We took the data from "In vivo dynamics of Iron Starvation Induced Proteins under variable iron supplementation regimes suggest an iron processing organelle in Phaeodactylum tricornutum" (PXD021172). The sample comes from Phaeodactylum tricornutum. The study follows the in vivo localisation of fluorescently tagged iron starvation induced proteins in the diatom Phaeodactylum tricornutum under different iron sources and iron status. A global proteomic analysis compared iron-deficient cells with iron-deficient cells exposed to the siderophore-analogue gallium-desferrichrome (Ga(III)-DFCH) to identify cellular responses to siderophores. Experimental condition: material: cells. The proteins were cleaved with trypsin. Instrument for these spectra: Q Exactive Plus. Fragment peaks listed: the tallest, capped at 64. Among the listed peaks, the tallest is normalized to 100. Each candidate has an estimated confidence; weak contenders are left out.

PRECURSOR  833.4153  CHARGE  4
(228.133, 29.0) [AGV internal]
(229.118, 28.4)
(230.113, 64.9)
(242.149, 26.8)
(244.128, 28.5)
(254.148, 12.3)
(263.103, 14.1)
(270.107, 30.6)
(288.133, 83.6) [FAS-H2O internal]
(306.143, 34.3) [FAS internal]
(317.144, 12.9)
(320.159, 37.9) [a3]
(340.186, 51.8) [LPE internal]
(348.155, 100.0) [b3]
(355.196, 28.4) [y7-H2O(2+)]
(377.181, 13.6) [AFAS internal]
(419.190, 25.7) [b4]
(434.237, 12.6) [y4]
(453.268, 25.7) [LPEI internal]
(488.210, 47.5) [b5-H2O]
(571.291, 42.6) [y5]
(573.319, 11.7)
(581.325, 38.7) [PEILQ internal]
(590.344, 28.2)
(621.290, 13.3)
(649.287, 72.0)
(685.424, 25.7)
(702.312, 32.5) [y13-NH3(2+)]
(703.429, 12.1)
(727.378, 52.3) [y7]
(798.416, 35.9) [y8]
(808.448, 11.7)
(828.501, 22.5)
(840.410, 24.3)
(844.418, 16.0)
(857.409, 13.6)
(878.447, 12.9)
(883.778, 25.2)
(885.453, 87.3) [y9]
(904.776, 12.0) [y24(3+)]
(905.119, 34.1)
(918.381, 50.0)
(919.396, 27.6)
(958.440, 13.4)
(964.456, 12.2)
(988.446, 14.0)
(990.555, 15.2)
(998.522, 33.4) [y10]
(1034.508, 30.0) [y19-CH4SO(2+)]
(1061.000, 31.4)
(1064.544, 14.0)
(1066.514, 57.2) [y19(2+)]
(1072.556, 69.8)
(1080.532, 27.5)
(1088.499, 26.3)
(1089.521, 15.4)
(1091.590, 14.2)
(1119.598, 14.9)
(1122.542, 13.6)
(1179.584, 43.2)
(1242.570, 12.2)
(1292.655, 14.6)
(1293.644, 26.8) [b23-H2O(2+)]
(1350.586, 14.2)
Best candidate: [+42.0106]-SAFASLPEILQPKEEDIQM[+15.9949]M[+15.9949]LSAGVHTGTR - probable
Formula: C143H232N38O49S2
Calculated mass: 3329.6272 Da
Precursor error: +1.5 ppm
Bonds covered: 10 of 29
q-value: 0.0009
Protein's organism: Phaeodactylum tricornutum
Neutral mass: 3329.632 Da